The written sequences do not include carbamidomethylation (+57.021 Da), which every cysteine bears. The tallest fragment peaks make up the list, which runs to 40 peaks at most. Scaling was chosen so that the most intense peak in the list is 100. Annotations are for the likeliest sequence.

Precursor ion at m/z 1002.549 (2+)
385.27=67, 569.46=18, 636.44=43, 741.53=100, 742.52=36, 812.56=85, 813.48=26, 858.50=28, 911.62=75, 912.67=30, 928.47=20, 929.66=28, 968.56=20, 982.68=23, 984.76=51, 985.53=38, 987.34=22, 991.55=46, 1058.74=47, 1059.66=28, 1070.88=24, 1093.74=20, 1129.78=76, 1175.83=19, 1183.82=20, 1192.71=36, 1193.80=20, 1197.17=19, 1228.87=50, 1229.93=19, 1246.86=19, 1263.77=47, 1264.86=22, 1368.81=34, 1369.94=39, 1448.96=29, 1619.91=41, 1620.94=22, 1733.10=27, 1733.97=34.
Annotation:
y3+ 385.27
y5+ 569.46
y7+ 741.53
y7+ 13C 742.52
y8+ 812.56
y8+ 13C 813.48
b9-NH3+ 858.50
y9+ 911.62
y9+ 13C 912.67
b10-H2O+ 928.47
b10-NH3+ 929.66
y10+ 1058.74
y10+ 13C 1059.66
b11+ 1093.74
y11+ 1129.78
b12-NH3+ 1175.83
b12+ 1192.71
b12+ 13C 1193.80
y12+ 1228.87
y12+ 13C 1229.93
b13-NH3+ 1246.86
b13+ 1263.77
b13+ 13C 1264.86
y14+ 1448.96
b17+ 1619.91
b17+ 13C 1620.94
b18+ 1733.10
b18+ 13C 1733.97
Assignment: SNLLGAGYVAFVAN[+0.9840]GAILPR (good)
Share of listed intensity explained: 74%
From protein: Mitochondrial RNA binding complex 1 subunit (Tb03.30P12.70, Q57ZF2)
Location: 245-264
Neutral mass: 2003.083 Da
Order not shown by the fragments: S1-A6, G7-Y8, N14-G15, A16-I17, P19-R20

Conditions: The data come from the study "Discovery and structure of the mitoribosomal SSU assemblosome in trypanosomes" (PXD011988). The analysed material came from Trypanosoma brucei brucei TREU927. The peptides result from digestion with trypsin. Mass spectrometer: LTQ Orbitrap Elite. Expect fragment mass errors of up to 0.5 m/z.